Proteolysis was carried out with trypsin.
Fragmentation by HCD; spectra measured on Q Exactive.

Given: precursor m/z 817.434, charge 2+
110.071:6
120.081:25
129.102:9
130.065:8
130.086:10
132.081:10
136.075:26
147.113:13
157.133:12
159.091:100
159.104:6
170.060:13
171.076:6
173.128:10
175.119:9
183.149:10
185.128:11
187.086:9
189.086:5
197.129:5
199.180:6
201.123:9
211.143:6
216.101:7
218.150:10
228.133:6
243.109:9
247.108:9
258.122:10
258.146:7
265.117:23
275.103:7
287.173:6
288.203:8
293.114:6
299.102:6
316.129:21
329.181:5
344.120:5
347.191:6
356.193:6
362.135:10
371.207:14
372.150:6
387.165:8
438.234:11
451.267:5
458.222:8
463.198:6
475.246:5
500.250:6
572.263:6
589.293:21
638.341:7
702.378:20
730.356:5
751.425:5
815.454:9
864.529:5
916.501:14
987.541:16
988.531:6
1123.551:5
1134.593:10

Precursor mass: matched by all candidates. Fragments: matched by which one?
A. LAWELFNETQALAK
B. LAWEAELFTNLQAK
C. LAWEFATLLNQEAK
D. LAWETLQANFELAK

Candidate C. Compare the matched b and y ions: 6 for A, 6 for B, 13 for C and 6 for D.

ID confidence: 99%
Peak assignments:
- 147.113: y1 +K
- 218.150: y2 +A
- 347.191: y3 +E
- 475.246: y4 +Q
- 589.293: y5 +N
- 702.378: y6 +L
- 815.454: y7 +L
- 916.501: y8 +T
- 987.541: y9 +A
- 1134.593: y10 +F
- 185.128: b2 +LA
- 371.207: b3 +W
- 500.250: b4 +E
- 129.102: y1-H2O
- 130.086: y1-NH3
- 201.123: y2-NH3
- 329.181: y3-H2O
- 458.222: y4-NH3
- 572.263: y5-NH3
- 157.133: a2
- 228.133: internal-LN
- 243.109: internal-NQ
- 258.122: internal-AW
- 316.129: internal-WE
- 356.193: internal-LNQ
- 372.150: internal-NQE
- 387.165: internal-AWE
- 463.198: internal-WEF
- 120.081: imm F
- 159.091: imm W